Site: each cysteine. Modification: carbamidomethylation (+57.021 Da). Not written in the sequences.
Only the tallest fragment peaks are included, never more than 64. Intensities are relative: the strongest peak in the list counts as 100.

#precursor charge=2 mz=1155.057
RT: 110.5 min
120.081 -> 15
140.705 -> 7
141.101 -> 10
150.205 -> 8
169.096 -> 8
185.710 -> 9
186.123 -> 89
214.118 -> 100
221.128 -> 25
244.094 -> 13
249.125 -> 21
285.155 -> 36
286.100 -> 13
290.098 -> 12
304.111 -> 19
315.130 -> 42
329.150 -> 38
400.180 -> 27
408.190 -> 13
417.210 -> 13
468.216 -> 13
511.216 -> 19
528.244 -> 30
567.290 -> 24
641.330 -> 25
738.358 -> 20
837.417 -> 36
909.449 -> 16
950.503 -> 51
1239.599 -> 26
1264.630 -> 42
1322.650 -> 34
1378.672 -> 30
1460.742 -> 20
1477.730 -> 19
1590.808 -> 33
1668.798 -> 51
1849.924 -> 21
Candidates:
1. NVADQIGATTHVGNVLSSDTFY (prob. 0.90)
Modifications: none | Elemental formula: C100H153N27O36 | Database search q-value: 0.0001 | From protein: Purine nucleoside phosphorylase DeoD-type (deoD, A0AAX2YWX1) | Residues: 142-163 | Taxon: Staphylococcus aureus | Precursor neutral mass: 2308.099 Da | Specificity: one end was not made by the enzyme
Fragment annotation: y2 (329.150), y16 (1668.798), b2 (214.118), b3 (285.155), b4 (400.180), b5 (528.244), b6 (641.330), b13 (1264.630), b14 (1378.672), b15 (1477.730), b16 (1590.808), b5-NH3 (511.216), a2 (186.123), int. TF-CO (221.128), int. DQ (244.094), int. TF (249.125), int. SSD (290.098), int. SDT (304.111), int. ADQ (315.130), immonium F (120.081)

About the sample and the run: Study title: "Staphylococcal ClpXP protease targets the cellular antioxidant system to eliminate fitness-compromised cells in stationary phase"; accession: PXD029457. Sample species: Staphylococcus aureus. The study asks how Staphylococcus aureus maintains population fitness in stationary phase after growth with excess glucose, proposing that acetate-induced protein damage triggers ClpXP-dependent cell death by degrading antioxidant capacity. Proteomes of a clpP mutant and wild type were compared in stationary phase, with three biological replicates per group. Proteolysis: trypsin. Instrument: Orbitrap Fusion Lumos.